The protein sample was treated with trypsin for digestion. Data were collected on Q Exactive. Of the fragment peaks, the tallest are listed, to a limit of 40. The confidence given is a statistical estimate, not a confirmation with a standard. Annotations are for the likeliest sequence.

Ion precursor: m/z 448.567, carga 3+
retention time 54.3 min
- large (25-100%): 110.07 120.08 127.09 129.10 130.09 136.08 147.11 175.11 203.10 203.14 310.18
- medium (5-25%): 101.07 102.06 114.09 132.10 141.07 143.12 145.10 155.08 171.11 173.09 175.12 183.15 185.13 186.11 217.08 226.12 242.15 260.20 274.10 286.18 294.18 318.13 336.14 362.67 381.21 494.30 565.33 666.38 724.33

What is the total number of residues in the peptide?
13 residues in total.

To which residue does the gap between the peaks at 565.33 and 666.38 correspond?
Spacing 101.05 -> threonine (T), residue mass 101.05.

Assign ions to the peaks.
  147.11 y1
  310.18 y2
  381.21 y3
  494.30 y4
  565.33 y5
  666.38 y6
  129.10 y1-H2O
  130.09 y1-NH3
  286.18 int(ITA)
  102.06 imm(E)
  136.08 imm(Y)

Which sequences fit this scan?
GGASEYITALAYK (0.99)

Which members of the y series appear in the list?
y1, y2, y3, y4, y5 and y6.

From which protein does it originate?
Complement component C8 beta chain (C8B, A0A3Q2LBD1), residues 429 to 441.

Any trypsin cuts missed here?
None present.